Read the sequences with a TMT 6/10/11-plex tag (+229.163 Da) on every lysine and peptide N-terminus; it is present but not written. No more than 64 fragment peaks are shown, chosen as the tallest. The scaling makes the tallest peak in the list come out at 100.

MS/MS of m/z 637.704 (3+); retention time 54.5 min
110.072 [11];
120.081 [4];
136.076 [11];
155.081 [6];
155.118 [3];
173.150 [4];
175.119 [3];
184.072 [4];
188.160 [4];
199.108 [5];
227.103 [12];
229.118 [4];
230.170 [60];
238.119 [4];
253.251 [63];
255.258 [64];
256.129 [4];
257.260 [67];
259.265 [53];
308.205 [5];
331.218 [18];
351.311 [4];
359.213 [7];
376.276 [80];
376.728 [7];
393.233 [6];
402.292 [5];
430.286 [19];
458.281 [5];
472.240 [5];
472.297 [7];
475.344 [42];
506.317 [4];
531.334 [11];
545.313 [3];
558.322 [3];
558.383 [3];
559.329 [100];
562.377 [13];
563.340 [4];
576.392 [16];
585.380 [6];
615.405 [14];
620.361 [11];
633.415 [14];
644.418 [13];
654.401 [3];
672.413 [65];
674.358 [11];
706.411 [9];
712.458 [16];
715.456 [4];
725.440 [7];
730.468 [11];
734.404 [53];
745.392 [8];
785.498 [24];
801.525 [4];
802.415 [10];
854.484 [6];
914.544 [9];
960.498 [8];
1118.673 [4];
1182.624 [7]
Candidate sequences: none found

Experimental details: Sample from Lathyrus oleraceus subsp. oleraceus. The sample: material: seed protein isolate. Proteolysis was carried out with trypsin. The mass spectrometer was Q Exactive.